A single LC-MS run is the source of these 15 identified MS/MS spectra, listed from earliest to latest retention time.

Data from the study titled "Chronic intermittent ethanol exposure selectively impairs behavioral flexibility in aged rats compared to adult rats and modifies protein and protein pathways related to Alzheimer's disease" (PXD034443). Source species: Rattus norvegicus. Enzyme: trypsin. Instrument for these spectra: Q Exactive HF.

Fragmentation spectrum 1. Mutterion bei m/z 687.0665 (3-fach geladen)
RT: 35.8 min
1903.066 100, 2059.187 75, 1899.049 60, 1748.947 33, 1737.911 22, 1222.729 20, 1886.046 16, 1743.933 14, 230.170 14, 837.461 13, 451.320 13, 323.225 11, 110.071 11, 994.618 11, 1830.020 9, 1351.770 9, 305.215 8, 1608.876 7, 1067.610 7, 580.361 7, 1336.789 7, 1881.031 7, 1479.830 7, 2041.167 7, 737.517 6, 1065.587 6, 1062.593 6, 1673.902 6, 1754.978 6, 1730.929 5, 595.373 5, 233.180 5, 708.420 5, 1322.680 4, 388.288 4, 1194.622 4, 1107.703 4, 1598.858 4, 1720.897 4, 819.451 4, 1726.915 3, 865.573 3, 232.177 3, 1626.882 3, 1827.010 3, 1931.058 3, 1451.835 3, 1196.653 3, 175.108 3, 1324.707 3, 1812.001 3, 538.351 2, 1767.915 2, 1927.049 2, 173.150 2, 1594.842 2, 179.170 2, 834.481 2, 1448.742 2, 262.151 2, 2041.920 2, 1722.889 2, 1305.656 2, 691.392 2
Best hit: (tmtpro)-K(tmtpro)QELDEQEK(tmtpro) - almost certain, 99%
Molecular formula: C71[13C]21H154N16[15N]6O29
Precursor error: -0.1 ppm
Stretches of unproven order: none
Explained peaks: 451.320 -> y1, 580.361 -> y2, 708.420 -> y3, 837.461 -> y4, 1194.622 -> y7, 1322.680 -> y8, 737.517 -> b1, 865.573 -> b2, 994.618 -> b3, 1107.703 -> b4, 1222.729 -> b5, 1351.770 -> b6, 1479.830 -> b7, 1608.876 -> b8, 691.392 -> y3-NH3, 819.451 -> y4-H2O, 1305.656 -> y8-NH3, 1451.835 -> a7, 2059.187 -> prec, 305.215 -> intact tag

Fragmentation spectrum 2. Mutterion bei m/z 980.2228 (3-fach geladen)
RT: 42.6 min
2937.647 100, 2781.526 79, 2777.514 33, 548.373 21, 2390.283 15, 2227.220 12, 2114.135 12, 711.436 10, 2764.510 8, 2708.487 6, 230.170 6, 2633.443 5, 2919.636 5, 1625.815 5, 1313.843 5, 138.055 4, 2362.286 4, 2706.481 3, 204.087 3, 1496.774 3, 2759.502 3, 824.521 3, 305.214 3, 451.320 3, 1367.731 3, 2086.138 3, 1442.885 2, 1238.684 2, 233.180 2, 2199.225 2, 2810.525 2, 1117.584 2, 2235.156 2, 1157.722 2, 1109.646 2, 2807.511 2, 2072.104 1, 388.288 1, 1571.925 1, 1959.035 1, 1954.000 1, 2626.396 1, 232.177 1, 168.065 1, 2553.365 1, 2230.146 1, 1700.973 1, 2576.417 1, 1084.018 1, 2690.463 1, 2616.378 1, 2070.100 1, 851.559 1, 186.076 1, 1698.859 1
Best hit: (tmtpro)-GGK(tmtpro)EEEEEEGK(tmtpro)IYPK(tmtpro) - almost certain, 99%
Molecular formula: C106[13C]28H216N22[15N]8O41
Precursor error: +0.8 ppm
Taxon: Rattus norvegicus
Stretches of unproven order: G1-K3, G10-K11
Explained peaks: 451.320 -> y1, 548.373 -> y2, 711.436 -> y3, 824.521 -> y4, 1313.843 -> y6, 1442.885 -> y7, 1571.925 -> y8, 1700.973 -> y9, 851.559 -> b3, 1109.646 -> b5, 1238.684 -> b6, 1367.731 -> b7, 1496.774 -> b8, 1625.815 -> b9, 2070.100 -> y12-H2O, 305.214 -> intact tag

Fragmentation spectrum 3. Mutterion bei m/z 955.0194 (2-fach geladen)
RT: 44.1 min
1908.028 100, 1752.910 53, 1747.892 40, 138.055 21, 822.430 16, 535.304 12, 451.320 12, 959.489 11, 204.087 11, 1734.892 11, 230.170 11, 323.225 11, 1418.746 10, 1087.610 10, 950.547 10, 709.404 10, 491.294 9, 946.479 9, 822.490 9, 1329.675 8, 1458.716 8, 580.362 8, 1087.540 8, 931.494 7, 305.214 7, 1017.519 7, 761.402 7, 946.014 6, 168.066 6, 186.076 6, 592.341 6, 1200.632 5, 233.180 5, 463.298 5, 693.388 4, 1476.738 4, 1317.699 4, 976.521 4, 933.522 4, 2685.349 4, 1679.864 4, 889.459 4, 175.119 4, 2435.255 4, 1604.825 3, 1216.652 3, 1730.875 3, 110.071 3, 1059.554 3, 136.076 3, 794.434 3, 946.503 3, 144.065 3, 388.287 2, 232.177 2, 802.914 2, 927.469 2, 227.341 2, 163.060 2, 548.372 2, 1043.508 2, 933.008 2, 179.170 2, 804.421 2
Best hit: (tmtpro)-WTTEHQLEEK(tmtpro) - almost certain, 99%
Molecular formula: C73[13C]14H135N17[15N]4O26
Precursor error: +0.2 ppm
Taxon: Rattus norvegicus
Stretches of unproven order: none
Explained peaks: 451.320 -> y1, 580.362 -> y2, 709.404 -> y3, 822.490 -> y4, 950.547 -> y5, 1087.610 -> y6, 1216.652 -> y7, 1317.699 -> y8, 1418.746 -> y9, 491.294 -> b1, 592.341 -> b2, 693.388 -> b3, 822.430 -> b4, 959.489 -> b5, 1087.540 -> b6, 1200.632 -> b7, 1329.675 -> b8, 1458.716 -> b9, 933.522 -> y5-NH3, 535.304 -> y6-H2O 2+, 804.421 -> b4-H2O, 463.298 -> a1, 794.434 -> a4, 931.494 -> a5, 1059.554 -> a6, 946.014 -> prec-H2O 2+, 946.503 -> prec-NH3 2+, 110.071 -> imm(H), 305.214 -> intact tag

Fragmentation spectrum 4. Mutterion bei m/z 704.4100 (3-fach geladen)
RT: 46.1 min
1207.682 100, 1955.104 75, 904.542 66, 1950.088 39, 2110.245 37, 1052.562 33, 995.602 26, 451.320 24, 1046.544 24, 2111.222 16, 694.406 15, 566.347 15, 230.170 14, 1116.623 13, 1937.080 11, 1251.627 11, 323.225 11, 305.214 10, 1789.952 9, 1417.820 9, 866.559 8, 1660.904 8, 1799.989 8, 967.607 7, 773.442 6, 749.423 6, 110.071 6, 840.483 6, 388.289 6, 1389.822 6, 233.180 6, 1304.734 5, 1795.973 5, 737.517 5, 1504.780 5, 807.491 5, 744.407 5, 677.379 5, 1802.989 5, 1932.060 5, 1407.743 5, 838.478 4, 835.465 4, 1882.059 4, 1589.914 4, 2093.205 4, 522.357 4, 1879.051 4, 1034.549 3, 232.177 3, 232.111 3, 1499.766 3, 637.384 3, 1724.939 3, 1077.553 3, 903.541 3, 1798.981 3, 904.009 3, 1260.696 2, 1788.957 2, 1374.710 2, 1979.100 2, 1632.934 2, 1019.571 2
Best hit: (tmtpro)-K(tmtpro)EEPDPLQDK(tmtpro) - almost certain, 99%
Molecular formula: C75[13C]21H158N16[15N]6O29
Precursor error: -0.5 ppm
Taxon: Rattus norvegicus
Stretches of unproven order: none
Explained peaks: 451.320 -> y1, 566.347 -> y2, 694.406 -> y3, 807.491 -> y4, 904.542 -> y5, 1019.571 -> y6, 1116.623 -> y7, 1374.710 -> y9, 737.517 -> b1, 866.559 -> b2, 995.602 -> b3, 1207.682 -> b5, 1304.734 -> b6, 1417.820 -> b7, 773.442 -> b8 2+, 1660.904 -> b9, 677.379 -> y3-NH3, 967.607 -> a3, 1389.822 -> a7, 2111.222 -> prec, 305.214 -> intact tag

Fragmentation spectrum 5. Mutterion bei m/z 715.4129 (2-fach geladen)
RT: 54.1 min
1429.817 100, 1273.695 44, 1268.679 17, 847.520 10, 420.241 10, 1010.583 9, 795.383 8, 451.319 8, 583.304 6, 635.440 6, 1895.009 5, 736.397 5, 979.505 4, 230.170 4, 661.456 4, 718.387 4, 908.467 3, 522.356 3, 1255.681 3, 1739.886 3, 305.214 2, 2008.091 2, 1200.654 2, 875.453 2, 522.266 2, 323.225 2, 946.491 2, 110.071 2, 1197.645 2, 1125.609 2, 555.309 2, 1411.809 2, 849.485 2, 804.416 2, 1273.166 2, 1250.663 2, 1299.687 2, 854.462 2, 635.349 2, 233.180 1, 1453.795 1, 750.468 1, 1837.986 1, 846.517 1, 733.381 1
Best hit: (tmtpro)-DYPDLAK(tmtpro) - almost certain, 99%
Molecular formula: C53[13C]14H106N10[15N]4O19
Precursor error: +0.2 ppm
Taxon: Rattus norvegicus
Stretches of unproven order: none
Explained peaks: 451.319 -> y1, 522.356 -> y2, 635.440 -> y3, 750.468 -> y4, 847.520 -> y5, 1010.583 -> y6, 420.241 -> b1, 583.304 -> b2, 795.383 -> b4, 908.467 -> b5, 979.505 -> b6, 555.309 -> a2, 1429.817 -> prec, 305.214 -> intact tag

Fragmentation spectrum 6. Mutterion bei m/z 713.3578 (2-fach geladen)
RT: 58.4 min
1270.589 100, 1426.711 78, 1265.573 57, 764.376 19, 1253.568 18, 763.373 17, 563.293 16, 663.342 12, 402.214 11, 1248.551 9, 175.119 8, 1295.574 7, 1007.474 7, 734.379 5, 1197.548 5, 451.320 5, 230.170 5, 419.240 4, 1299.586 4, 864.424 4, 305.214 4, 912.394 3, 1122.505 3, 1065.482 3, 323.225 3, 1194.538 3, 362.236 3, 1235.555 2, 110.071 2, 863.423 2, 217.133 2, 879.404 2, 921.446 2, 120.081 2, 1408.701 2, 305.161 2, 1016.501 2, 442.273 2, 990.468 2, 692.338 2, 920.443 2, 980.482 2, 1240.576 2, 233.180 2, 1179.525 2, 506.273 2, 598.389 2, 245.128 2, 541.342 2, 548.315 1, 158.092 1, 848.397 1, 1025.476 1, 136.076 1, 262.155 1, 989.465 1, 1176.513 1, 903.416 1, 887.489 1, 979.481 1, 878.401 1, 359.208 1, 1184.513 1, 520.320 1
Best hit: (tmtpro)-GWDAEGSPFR - almost certain, 99%
Molecular formula: C58[13C]7H93N15[15N]2O19
Precursor error: +0.1 ppm
Stretches of unproven order: P8-F9
Explained peaks: 175.119 -> y1, 419.240 -> y3, 506.273 -> y4, 563.293 -> y5, 692.338 -> y6, 763.373 -> y7, 878.401 -> y8, 362.236 -> b1, 548.315 -> b2, 663.342 -> b3, 734.379 -> b4, 863.423 -> b5, 920.443 -> b6, 1007.474 -> b7, 158.092 -> y1-NH3, 305.161 -> y2-NH3, 402.214 -> y3-NH3, 989.465 -> b7-H2O, 520.320 -> a2, 979.481 -> a7, 120.081 -> imm(F), 305.214 -> intact tag

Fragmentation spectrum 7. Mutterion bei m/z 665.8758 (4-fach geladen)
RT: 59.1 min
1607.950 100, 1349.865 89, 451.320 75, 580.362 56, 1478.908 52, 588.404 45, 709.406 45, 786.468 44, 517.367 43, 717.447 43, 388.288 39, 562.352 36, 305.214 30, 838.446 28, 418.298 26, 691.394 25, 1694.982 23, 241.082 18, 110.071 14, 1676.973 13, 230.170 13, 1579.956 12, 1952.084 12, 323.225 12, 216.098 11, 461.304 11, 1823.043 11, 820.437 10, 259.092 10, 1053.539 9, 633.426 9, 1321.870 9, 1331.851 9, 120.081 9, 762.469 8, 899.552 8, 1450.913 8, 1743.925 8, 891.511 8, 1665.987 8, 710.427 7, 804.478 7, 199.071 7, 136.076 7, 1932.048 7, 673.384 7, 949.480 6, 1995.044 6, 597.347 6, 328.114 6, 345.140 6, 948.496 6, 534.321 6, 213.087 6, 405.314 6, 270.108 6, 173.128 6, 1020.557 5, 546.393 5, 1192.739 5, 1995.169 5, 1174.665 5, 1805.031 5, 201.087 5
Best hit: (tmtpro)-LVAESLK(tmtpro)EESQEEEK(tmtpro) - almost certain, 99%
Molecular formula: C97[13C]21H197N21[15N]6O40
Precursor error: +0.1 ppm
Taxon: Rattus norvegicus
Stretches of unproven order: none
Explained peaks: 451.320 -> y1, 580.362 -> y2, 709.406 -> y3, 838.446 -> y4, 1053.539 -> y6, 1743.925 -> y9, 418.298 -> b1, 517.367 -> b2, 588.404 -> b3, 717.447 -> b4, 804.478 -> b5, 1349.865 -> b7, 1478.908 -> b8, 1607.950 -> b9, 1694.982 -> b10, 1823.043 -> b11, 1952.084 -> b12, 562.352 -> y2-H2O, 691.394 -> y3-H2O, 820.437 -> y4-H2O, 948.496 -> y5-H2O, 949.480 -> y5-NH3, 786.468 -> b5-H2O, 899.552 -> b6-H2O, 1331.851 -> b7-H2O, 1676.973 -> b10-H2O, 1805.031 -> b11-H2O, 1321.870 -> a7, 1450.913 -> a8, 1579.956 -> a9, 201.087 -> int(AE), 216.098 -> int(SQ), 241.082 -> int(EE-H2O), 259.092 -> int(EE), 345.140 -> int(ESQ), 546.393 -> int(LK(tmtpro)), 633.426 -> int(SLK(tmtpro)), 762.469 -> int(ESLK(tmtpro)), 305.214 -> intact tag

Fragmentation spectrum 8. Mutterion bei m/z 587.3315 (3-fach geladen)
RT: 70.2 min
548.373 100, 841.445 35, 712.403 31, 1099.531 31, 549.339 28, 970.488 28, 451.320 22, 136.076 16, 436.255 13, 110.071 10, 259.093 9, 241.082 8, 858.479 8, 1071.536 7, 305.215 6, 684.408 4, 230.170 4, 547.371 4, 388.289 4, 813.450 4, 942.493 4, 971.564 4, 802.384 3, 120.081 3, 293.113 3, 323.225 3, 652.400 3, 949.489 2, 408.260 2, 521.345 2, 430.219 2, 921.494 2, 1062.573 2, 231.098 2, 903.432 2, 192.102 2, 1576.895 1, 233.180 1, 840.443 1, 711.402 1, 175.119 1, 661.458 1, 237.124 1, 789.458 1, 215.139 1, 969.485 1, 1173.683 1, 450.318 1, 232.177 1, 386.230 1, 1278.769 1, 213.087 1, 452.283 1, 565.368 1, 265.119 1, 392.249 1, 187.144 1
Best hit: (tmtpro)-MLYEEEIPK(tmtpro) - almost certain, 99%
Molecular formula: C68[13C]14H132N12[15N]4O23S
Precursor error: +0.2 ppm
Taxon: Rattus norvegicus
Stretches of unproven order: none
Explained peaks: 451.320 -> y1, 548.373 -> y2, 661.458 -> y3, 436.255 -> b1, 549.339 -> b2, 712.403 -> b3, 841.445 -> b4, 970.488 -> b5, 1099.531 -> b6, 408.260 -> a1, 521.345 -> a2, 684.408 -> a3, 813.450 -> a4, 942.493 -> a5, 1071.536 -> a6, 231.098 -> int(EE-CO), 241.082 -> int(EE-H2O), 259.093 -> int(EE), 265.119 -> int(YE-CO), 293.113 -> int(YE), 136.076 -> imm(Y), 305.215 -> intact tag

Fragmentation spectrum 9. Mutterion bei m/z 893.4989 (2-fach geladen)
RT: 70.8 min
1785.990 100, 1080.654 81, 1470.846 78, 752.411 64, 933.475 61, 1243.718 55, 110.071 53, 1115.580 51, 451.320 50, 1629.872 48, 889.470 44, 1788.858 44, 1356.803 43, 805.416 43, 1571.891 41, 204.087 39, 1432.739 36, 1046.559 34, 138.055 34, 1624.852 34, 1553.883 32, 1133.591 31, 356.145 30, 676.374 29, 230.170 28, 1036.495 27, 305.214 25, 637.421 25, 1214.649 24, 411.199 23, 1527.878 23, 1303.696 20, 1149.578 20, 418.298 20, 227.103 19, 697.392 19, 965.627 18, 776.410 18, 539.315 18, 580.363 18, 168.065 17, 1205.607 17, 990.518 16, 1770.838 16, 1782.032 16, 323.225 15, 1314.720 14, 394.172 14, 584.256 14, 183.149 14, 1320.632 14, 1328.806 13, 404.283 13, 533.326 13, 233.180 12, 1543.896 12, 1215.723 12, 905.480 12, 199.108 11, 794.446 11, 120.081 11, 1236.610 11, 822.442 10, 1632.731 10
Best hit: (tmtpro)-LAGDDMEISVK(tmtpro) - highly likely, 90%
Molecular formula: C65[13C]14H134N14[15N]4O25S
Precursor error: -0.4 ppm
Taxon: Rattus norvegicus
Stretches of unproven order: A2-D5, M6-E7
Explained peaks: 451.320 -> y1, 637.421 -> y3, 418.298 -> b1, 776.410 -> b5, 1036.495 -> b7, 1149.578 -> b8, 1236.610 -> b9, 1785.990 -> prec, 305.214 -> intact tag

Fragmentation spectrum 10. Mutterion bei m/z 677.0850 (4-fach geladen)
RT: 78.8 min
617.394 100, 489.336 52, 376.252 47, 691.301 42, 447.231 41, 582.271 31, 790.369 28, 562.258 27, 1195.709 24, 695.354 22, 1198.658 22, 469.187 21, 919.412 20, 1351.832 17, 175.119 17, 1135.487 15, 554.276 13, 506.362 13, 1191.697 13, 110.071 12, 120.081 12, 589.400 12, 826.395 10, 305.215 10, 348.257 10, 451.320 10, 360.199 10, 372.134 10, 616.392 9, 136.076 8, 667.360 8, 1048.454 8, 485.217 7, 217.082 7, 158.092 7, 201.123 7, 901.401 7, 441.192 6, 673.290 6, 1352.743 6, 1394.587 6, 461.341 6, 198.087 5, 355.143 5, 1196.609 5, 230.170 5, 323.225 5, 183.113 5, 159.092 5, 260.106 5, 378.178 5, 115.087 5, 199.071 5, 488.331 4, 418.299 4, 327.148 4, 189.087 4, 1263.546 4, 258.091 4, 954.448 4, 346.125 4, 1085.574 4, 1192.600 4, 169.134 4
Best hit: (tmtpro)-ALQPPC(cam)NLLMQSEEVEDSGGAR - almost certain, 99%
Molecular formula: C106[13C]7H186N30[15N]2O40S2
Precursor error: -0.4 ppm
Taxon: Rattus norvegicus
Stretches of unproven order: P4-N7, G19-A21
Explained peaks: 175.119 -> y1, 360.199 -> y4, 447.231 -> y5, 562.258 -> y6, 691.301 -> y7, 790.369 -> y8, 919.412 -> y9, 1048.454 -> y10, 1135.487 -> y11, 1263.546 -> y12, 1394.587 -> y13, 376.252 -> b1, 489.336 -> b2, 617.394 -> b3, 1085.574 -> b7, 1198.658 -> b8, 158.092 -> y1-NH3, 673.290 -> y7-H2O, 901.401 -> y9-H2O, 348.257 -> a1, 461.341 -> a2, 589.400 -> a3, 189.087 -> int(SE-CO), 199.071 -> int(SE-H2O), 217.082 -> int(SE), 258.091 -> int(PC(cam)), 260.106 -> int(MQ), 346.125 -> int(SEE), 355.143 -> int(PPC(cam)), 372.134 -> int(PC(cam)N), 469.187 -> int(PPC(cam)N), 485.217 -> int(PC(cam)NL), 582.271 -> int(PPC(cam)NL), 695.354 -> int(PPC(cam)NLL), 305.215 -> intact tag

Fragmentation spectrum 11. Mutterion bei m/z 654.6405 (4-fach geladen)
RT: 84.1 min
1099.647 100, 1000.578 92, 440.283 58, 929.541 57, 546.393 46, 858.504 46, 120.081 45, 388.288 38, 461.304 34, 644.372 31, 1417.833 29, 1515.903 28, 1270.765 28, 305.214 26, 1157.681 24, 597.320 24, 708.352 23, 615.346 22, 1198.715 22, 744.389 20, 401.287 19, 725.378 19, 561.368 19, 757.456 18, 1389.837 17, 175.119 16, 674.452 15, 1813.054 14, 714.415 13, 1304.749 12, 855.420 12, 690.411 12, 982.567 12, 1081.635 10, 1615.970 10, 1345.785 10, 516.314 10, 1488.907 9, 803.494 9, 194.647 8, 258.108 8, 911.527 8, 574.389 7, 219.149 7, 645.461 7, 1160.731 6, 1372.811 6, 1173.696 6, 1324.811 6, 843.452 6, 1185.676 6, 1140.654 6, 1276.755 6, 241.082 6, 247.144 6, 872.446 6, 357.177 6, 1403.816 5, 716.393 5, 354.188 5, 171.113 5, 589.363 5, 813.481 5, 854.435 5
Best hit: (tmtpro)-LK(tmtpro)QEYFVVAATLQDIIR - almost certain, 99%
Molecular formula: C109[13C]14H201N25[15N]4O32
Precursor error: -0.6 ppm
Stretches of unproven order: L1-Y5
Explained peaks: 175.119 -> y1, 401.287 -> y3, 516.314 -> y4, 644.372 -> y5, 757.456 -> y6, 858.504 -> y7, 929.541 -> y8, 1000.578 -> y9, 1099.647 -> y10, 1198.715 -> y11, 1345.785 -> y12, 1270.765 -> b5, 1417.833 -> b6, 1615.970 -> b8, 911.527 -> y8-H2O, 982.567 -> y9-H2O, 1081.635 -> y10-H2O, 1389.837 -> a6, 171.113 -> int(VA), 219.149 -> int(FV-CO), 247.144 -> int(FV), 258.108 -> int(QE), 357.177 -> int(LQD), 561.368 -> int(K(tmtpro)Q), 690.411 -> int(K(tmtpro)QE), 120.081 -> imm(F), 305.214 -> intact tag

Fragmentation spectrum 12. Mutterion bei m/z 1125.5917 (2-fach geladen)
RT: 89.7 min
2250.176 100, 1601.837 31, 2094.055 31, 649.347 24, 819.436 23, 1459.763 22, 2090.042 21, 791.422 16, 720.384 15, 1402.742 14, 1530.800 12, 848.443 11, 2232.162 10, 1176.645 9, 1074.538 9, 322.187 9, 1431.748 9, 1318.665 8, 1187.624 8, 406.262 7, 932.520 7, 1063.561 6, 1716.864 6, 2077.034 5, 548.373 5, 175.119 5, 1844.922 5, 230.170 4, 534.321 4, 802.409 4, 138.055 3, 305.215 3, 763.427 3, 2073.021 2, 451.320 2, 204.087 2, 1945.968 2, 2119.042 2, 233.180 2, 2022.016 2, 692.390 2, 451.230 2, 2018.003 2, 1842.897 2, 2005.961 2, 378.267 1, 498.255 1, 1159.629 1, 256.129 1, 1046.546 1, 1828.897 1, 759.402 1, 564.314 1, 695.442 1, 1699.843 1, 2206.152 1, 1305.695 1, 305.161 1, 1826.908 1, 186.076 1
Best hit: (tmtpro)-TQDAAGPELMLPASIEFR - almost certain, 99%
Molecular formula: C93[13C]7H161N23[15N]2O31S
Precursor error: +0.1 ppm
Stretches of unproven order: P12-S14
Explained peaks: 175.119 -> y1, 322.187 -> y2, 451.230 -> y3, 564.314 -> y4, 819.436 -> y7, 932.520 -> y8, 1063.561 -> y9, 1176.645 -> y10, 1305.695 -> y11, 1402.742 -> y12, 1459.763 -> y13, 1530.800 -> y14, 1601.837 -> y15, 1716.864 -> y16, 1844.922 -> y17, 406.262 -> b1, 534.321 -> b2, 649.347 -> b3, 720.384 -> b4, 791.422 -> b5, 848.443 -> b6, 1074.538 -> b8, 1187.624 -> b9, 1318.665 -> b10, 1431.748 -> b11, 305.161 -> y2-NH3, 802.409 -> y7-NH3, 1159.629 -> y10-NH3, 1699.843 -> y16-NH3, 1826.908 -> y17-H2O, 378.267 -> a1, 692.390 -> a4, 763.427 -> a5, 1046.546 -> a8, 2250.176 -> prec, 256.129 -> int(PAS), 498.255 -> int(PASIE), 305.215 -> intact tag

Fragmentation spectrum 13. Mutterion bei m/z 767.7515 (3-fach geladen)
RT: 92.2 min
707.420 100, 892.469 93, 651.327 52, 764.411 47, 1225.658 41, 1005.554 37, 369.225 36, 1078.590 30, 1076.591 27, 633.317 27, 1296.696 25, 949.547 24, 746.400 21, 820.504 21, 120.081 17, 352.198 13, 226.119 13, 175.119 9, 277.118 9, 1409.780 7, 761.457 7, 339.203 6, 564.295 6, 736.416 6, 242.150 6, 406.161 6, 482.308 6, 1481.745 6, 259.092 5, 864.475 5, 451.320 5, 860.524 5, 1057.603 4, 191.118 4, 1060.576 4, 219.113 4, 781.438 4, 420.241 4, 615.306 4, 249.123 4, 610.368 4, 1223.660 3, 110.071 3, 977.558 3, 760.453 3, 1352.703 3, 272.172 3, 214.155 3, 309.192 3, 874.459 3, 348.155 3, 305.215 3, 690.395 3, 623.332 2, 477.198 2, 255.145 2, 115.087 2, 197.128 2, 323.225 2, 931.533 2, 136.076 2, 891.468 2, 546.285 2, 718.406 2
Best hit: (tmtpro)-DGSSIQIAFEEIPQLPPR - almost certain, 99%
Molecular formula: C97[13C]7H166N24[15N]2O32
Precursor error: -0.4 ppm
Taxon: Rattus norvegicus
Stretches of unproven order: G2-S3
Explained peaks: 175.119 -> y1, 272.172 -> y2, 369.225 -> y3, 482.308 -> y4, 610.368 -> y5, 707.420 -> y6, 820.504 -> y7, 949.547 -> y8, 1078.590 -> y9, 1225.658 -> y10, 1296.696 -> y11, 1409.780 -> y12, 420.241 -> b1, 564.295 -> b3, 651.327 -> b4, 764.411 -> b5, 892.469 -> b6, 1005.554 -> b7, 1076.591 -> b8, 1223.660 -> b9, 1352.703 -> b10, 1481.745 -> b11, 255.145 -> y2-NH3, 352.198 -> y3-NH3, 690.395 -> y6-NH3, 931.533 -> y8-H2O, 1060.576 -> y9-H2O, 546.285 -> b3-H2O, 633.317 -> b4-H2O, 746.400 -> b5-H2O, 874.459 -> b6-H2O, 623.332 -> a4, 736.416 -> a5, 864.475 -> a6, 977.558 -> a7, 191.118 -> int(AF-CO), 214.155 -> int(IQ-CO), 219.113 -> int(AF), 226.119 -> int(PQ), 242.150 -> int(IQ), 249.123 -> int(FE-CO), 259.092 -> int(EE), 277.118 -> int(FE), 339.203 -> int(IPQ), 348.155 -> int(AFE), 406.161 -> int(FEE), 477.198 -> int(AFEE), 120.081 -> imm(F), 305.215 -> intact tag

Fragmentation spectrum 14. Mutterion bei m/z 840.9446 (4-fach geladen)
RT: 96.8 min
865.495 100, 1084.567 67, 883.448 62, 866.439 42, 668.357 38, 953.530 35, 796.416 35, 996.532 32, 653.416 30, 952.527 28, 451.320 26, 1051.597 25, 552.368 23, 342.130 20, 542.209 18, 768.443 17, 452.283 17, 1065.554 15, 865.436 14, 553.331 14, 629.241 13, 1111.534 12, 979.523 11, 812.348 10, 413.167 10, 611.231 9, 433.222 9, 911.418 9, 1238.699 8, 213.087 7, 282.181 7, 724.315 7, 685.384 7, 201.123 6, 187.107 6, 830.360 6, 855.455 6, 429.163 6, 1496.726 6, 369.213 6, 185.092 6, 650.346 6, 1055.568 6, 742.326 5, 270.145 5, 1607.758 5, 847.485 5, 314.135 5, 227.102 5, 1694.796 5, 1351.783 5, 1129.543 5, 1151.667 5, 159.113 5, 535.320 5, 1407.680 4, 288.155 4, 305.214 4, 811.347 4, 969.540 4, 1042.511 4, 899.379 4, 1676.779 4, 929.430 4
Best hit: (tmtpro)-FTDQSLSPEDAESLSVLSVVSPDTTK(tmtpro) - almost certain, 99%
Molecular formula: C134[13C]14H240N30[15N]4O53
Precursor error: +0.4 ppm
Stretches of unproven order: S7-V19
Explained peaks: 451.320 -> y1, 552.368 -> y2, 653.416 -> y3, 768.443 -> y4, 865.495 -> y5, 952.527 -> y6, 1051.597 -> y7, 452.283 -> b1, 553.331 -> b2, 668.357 -> b3, 796.416 -> b4, 883.448 -> b5, 996.532 -> b6, 847.485 -> y5-H2O, 535.320 -> b2-H2O, 650.346 -> b3-H2O, 865.436 -> b5-H2O, 1065.554 -> b7-H2O, 855.455 -> a5, 159.113 -> int(SV-CO), 185.092 -> int(SP), 187.107 -> int(SV), 201.123 -> int(SL), 213.087 -> int(PD), 227.102 -> int(PE), 270.145 -> int(SLS-H2O), 288.155 -> int(SLS), 314.135 -> int(SPE), 342.130 -> int(PED), 413.167 -> int(PEDA), 429.163 -> int(SPED), 542.209 -> int(PEDAE), 629.241 -> int(PEDAES), 305.214 -> intact tag

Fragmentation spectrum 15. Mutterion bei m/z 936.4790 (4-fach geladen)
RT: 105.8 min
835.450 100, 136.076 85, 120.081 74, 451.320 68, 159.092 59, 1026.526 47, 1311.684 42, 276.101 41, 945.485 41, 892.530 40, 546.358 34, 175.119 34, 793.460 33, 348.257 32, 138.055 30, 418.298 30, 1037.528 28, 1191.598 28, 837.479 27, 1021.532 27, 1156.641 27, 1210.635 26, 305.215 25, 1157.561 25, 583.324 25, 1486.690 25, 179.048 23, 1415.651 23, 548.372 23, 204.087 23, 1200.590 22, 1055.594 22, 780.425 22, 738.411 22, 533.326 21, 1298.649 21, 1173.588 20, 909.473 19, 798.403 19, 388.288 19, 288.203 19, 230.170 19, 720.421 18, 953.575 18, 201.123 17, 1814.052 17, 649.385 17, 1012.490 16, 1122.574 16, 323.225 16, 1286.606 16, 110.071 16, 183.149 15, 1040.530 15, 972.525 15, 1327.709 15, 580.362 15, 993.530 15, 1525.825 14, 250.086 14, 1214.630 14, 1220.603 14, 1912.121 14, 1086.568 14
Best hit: (tmtpro)-IM(ox)NTEQYIQTM(ox)TWLQTLTGLLEQMQVHR - highly likely, 90%
Molecular formula: C157[13C]7H265N41[15N]2O50S3
Precursor error: +0.4 ppm
Stretches of unproven order: M2-T4, I8-Q15, T16-L17, G19-L20, L21-E22, Q23-H27
Explained peaks: 175.119 -> y1, 798.403 -> y6, 1040.530 -> y8, 1210.635 -> y10, 1311.684 -> y11, 1525.825 -> y13, 945.485 -> y23 3+, 418.298 -> b1, 780.425 -> b4, 909.473 -> b5, 1037.528 -> b6, 1200.590 -> b7, 110.071 -> imm(H), 136.076 -> imm(Y), 159.092 -> imm(W), 305.215 -> intact tag